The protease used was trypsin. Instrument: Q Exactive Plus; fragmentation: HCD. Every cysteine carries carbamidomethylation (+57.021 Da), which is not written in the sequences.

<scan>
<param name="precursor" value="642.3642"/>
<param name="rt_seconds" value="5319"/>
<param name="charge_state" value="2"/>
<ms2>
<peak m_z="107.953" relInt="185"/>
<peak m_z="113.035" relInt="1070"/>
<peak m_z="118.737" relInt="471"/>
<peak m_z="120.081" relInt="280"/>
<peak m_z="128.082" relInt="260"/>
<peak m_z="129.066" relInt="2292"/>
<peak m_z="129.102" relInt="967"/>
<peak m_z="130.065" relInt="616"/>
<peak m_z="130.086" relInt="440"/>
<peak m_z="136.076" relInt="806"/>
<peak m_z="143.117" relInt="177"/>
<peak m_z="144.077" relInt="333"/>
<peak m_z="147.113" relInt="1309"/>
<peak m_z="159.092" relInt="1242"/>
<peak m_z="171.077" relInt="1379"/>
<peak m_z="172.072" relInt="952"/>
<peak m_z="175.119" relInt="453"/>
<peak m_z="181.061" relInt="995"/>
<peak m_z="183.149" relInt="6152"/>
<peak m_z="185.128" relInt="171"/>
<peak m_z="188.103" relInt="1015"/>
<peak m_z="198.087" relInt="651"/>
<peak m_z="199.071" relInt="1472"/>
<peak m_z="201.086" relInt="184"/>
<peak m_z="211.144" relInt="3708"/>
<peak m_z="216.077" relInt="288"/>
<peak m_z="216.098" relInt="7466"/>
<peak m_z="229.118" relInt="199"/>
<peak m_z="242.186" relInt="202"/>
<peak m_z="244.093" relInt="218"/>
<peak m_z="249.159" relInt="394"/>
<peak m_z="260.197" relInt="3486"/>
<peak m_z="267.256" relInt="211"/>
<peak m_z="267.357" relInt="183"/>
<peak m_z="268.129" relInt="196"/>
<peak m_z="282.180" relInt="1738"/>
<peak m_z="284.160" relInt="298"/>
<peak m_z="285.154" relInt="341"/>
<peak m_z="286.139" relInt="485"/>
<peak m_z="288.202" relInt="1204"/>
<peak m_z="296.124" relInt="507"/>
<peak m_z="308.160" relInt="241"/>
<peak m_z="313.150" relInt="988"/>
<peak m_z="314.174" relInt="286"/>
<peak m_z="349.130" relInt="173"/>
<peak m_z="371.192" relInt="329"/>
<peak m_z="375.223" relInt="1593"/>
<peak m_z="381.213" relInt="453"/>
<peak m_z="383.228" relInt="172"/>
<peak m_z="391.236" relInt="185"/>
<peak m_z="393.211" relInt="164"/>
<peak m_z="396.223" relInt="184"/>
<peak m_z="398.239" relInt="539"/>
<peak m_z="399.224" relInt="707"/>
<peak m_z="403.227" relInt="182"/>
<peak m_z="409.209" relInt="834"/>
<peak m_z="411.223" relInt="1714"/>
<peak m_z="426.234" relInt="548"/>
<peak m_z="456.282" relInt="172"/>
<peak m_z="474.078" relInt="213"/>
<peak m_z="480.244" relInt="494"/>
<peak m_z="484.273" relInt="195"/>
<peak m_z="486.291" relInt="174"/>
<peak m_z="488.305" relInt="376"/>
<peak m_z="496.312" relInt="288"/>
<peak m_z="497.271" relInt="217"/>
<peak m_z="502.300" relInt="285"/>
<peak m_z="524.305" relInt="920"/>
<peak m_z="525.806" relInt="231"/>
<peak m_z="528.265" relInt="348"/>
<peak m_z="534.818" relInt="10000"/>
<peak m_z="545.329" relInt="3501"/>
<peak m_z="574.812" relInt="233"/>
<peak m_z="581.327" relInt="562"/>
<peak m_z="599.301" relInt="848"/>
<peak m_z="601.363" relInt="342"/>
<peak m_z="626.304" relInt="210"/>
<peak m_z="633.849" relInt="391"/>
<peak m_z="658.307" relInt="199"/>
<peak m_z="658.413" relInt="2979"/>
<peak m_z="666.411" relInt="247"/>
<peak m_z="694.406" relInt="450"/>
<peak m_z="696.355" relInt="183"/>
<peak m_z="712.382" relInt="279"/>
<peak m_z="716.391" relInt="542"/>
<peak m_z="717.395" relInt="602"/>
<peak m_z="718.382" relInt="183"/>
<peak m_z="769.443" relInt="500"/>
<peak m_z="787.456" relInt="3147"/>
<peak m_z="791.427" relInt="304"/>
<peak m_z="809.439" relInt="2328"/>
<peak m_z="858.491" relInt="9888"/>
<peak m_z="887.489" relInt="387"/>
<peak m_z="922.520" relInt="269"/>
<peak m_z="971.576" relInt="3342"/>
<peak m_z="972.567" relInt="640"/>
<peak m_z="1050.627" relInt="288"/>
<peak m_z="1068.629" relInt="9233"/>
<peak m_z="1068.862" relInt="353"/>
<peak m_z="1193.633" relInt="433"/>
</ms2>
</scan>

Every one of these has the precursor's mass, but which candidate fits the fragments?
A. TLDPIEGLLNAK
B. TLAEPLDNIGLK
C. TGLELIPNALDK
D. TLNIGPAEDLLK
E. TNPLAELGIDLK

E: TNPLAELGIDLK. b and y ions that find a matching peak: 1 for A, 2 for B, 2 for C, 3 for D and 16 for E.

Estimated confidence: 99%
Peaks accounted for: 129.102: y1-H2O | 130.086: y1-NH3 | 147.113: y1 | 183.149: internal PL-CO | 185.128: internal LA | 188.103: a2 | 198.087: b2-H2O | 199.071: b2-NH3 | 201.086: internal AE | 211.144: internal PL | 216.098: b2 | 229.118: internal ID | 242.186: y2-H2O | 260.197: y2 | 282.180: internal PLA | 285.154: a3 | 286.139: internal GID | 296.124: b3-NH3 | 313.150: b3 | 371.192: internal AELG | 375.223: y3 | 396.223: internal NPLA | 398.239: a4 | 399.224: internal LGID | 409.209: b4-NH3 | 411.223: internal PLAE | 426.234: b4 | 480.244: b5-NH3 | 486.291: y9^2 | 488.305: y4 | 497.271: b5 | 524.305: internal PLAEL | 534.818: y10^2 | 545.329: y5 | 581.327: internal PLAELG | 633.849: p-NH3^2 | 658.413: y6 | 769.443: y7-H2O | 787.456: y7 | 858.491: y8 | 971.576: y9 | 1050.627: y10-H2O | 1068.629: y10